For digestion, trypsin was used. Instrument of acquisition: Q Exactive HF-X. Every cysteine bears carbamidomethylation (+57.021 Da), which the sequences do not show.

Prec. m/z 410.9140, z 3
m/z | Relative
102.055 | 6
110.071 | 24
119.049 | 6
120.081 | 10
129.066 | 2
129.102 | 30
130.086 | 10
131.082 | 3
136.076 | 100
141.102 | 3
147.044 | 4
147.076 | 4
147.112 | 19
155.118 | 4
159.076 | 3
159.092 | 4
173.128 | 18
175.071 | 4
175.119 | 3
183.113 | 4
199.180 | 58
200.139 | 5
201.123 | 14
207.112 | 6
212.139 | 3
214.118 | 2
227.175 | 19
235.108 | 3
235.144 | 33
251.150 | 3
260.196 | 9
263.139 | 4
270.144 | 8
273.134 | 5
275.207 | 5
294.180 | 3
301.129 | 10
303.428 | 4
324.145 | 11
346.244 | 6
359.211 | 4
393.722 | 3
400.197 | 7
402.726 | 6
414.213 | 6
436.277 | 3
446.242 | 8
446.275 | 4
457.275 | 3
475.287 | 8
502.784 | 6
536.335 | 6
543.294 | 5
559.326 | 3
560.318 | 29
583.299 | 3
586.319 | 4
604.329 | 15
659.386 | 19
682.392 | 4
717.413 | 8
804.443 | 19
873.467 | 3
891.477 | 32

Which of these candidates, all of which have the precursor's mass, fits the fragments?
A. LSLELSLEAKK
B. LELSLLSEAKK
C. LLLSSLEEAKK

C - LLLSSLEEAKK. Series b and y, matched ions: 6 for A, 5 for B and 14 for C.

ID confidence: 99%
Annotated peaks:
ion	m/z
imm E	102.055
y1-H2O	129.102
y1-NH3	130.086
y1	147.112
a2	199.180
b2	227.175
y2	275.207
y3	346.244
y6++	359.211
y7-H2O++	393.722
y7++	402.726
y8++	446.242
y4-H2O	457.275
y4	475.287
y9++	502.784
y10++	559.326
y5-H2O	586.319
y5	604.329
y6	717.413
y7	804.443
y8-H2O	873.467
y8	891.477